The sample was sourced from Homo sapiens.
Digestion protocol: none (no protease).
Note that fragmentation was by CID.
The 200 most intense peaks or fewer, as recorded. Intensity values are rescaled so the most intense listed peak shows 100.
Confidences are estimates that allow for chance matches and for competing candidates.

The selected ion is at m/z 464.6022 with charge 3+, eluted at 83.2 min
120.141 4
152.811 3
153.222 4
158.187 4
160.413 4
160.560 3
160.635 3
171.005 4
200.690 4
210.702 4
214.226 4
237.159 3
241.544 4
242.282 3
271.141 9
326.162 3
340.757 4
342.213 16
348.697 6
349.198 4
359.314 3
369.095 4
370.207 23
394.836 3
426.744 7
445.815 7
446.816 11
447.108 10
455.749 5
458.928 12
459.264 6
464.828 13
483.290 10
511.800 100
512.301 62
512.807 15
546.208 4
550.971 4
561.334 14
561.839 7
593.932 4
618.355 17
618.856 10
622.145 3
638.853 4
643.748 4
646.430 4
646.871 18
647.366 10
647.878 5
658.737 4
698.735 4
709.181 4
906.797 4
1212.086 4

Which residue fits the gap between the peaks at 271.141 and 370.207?
Delta = 99.066; match: valine (V) (residue mass 99.068).

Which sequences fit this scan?
VGNVGLRPPMVPR
ID confidence: secure
Other contenders: none in contention

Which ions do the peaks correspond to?
y9++ (511.800) | y9++ isotope (512.301) | b4 (370.207) | y12++ (646.871) | y11++ (618.355) | a4 (342.213) | y9++ 2nd isotope (512.807) | y10++ (561.334) | p-NH3+++ (458.928) | y8++ (483.290) | y11++ isotope (618.856) | b3 (271.141) | y10++ isotope (561.839) | y7++ (426.744) | p-NH3+++ isotope (459.264) | y6++ (348.697) | y6++ isotope (349.198)

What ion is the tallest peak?
m/z: 511.800 | Ion: y9++ | Description: the last 9 residues (GLRPPMVPR), charge 2+

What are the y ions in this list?
y6, y7, y8, y9, y10, y11 and y12.

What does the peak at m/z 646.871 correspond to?
m/z 646.871 is assigned as y12++, that is, the last 12 residues (GNVGLRPPMVPR), charge 2+.

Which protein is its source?
Lysophosphatidylcholine acyltransferase 2 (LPCAT2, Q7L5N7), residues 19 to 31.